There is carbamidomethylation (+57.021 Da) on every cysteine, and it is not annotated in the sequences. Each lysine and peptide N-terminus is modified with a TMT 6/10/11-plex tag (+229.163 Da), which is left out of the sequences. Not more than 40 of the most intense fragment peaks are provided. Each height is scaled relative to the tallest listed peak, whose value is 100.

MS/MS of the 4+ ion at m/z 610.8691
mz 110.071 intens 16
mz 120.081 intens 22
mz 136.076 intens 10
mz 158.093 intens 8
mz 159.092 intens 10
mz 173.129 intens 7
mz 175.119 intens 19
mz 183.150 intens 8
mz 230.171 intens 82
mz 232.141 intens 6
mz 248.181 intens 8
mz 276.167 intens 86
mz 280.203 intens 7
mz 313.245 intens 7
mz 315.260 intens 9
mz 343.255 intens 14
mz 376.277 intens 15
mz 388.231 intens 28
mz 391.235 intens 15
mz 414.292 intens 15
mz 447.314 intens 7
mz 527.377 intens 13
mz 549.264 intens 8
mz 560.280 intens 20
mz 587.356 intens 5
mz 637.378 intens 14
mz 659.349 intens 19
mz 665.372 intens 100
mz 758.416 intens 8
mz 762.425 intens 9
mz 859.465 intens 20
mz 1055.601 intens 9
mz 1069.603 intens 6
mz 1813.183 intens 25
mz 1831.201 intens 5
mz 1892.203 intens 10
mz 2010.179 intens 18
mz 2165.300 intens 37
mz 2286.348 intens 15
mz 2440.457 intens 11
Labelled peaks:
120.081: F immonium
158.093: y1-NH3+
175.119: y1+
230.171: cleaved tag
276.167: y2+
315.260: a1+
343.255: b1+
414.292: b2+
527.377: b3+
549.264: y5+
1892.203: b11+
2165.300: b14+
2440.457: parent+
Interpretation: IAILGFAFKKDTGDTR
Confidence in the match: probable, 90%
Competing matches: none
Mods: only the fixed ones
Monoisotopic mass: 2439.4458 Da
Precursor error: +0.6 ppm
Matched intensity: 45%
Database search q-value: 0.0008

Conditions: The biological material was derived from Homo sapiens. Protein digestion was performed with trypsin. Spectra from Q Exactive HF-X. The peak lists were processed by MaxQuant, which moves fragments of known charge to their 1+ m/z.